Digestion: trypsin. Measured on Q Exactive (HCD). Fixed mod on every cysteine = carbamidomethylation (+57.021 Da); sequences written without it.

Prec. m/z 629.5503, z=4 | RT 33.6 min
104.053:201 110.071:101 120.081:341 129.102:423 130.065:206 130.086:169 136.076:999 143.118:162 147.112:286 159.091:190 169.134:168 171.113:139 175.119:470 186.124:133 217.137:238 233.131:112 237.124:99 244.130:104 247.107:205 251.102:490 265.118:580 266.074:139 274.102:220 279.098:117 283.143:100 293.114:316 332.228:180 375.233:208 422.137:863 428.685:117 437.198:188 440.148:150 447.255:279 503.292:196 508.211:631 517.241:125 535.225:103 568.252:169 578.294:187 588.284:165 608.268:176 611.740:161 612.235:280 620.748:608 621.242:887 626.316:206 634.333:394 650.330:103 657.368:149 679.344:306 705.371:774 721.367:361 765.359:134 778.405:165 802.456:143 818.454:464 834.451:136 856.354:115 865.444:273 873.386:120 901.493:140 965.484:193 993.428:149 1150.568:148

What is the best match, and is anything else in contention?
KDCLANNGLDYTGDLSVTMN(+0.98)GKK
Conf.: secure, 99%

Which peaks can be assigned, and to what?
147.112: y1; 332.228: y3; 447.255: y4; 578.294: y5; 679.344: y6; 778.405: y7; 865.444: y8; 1150.568: y11; 626.316: y12²⁺; 765.359: y14²⁺; 244.130: b2; 517.241: b4; 588.284: b5; 873.386: b8; 437.198: b8²⁺; 129.102: y1-H2O; 130.086: y1-NH3; 856.354: b8-NH3; 428.685: b8-NH3²⁺; 274.102: internal TGD; 104.053: imm. M; 136.076: imm. Y

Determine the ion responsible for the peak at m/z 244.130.
That peak, m/z 244.130, is b2: the first 2 residues (KD), charge 1+.

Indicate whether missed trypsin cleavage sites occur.
2 missed, following K1 and K22.

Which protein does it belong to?
Prothrombin (LOC106561958, A0A1S3KUC3), residues 213 to 235.

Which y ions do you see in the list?
y1, y3, y4, y5, y6, y7, y8, y11, y12 and y14.